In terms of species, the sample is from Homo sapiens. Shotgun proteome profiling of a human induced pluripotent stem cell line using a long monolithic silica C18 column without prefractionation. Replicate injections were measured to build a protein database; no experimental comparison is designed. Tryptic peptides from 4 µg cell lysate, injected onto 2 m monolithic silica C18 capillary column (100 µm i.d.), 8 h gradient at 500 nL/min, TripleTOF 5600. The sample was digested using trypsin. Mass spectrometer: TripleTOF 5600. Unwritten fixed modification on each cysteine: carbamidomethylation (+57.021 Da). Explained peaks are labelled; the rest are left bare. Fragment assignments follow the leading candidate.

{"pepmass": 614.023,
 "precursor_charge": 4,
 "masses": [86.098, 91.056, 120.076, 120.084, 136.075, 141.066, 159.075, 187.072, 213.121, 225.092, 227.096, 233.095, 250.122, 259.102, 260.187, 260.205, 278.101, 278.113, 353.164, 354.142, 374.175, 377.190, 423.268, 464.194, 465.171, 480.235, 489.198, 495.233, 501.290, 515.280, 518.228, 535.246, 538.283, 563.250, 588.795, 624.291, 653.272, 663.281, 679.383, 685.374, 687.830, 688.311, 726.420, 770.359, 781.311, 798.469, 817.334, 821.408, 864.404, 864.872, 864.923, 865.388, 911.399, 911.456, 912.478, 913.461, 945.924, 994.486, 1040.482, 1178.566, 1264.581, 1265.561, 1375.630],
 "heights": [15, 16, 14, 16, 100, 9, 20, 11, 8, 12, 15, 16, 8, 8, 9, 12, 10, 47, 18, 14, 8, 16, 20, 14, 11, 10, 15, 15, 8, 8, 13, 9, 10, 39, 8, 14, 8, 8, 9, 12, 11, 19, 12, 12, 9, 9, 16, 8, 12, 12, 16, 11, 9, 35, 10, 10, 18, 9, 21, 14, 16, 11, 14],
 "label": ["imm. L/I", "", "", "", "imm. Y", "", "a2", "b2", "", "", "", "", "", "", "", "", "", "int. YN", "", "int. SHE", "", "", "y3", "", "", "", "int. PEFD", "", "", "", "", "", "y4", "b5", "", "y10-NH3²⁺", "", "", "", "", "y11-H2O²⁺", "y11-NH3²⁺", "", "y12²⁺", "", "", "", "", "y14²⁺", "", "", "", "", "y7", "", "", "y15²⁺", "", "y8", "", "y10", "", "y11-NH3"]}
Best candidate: GEYNVYSTFQSHEPEFDYLK, very likely
Modified residues: none
Molecular formula: C113H153N25O37
Cleavages seen: 9 of 19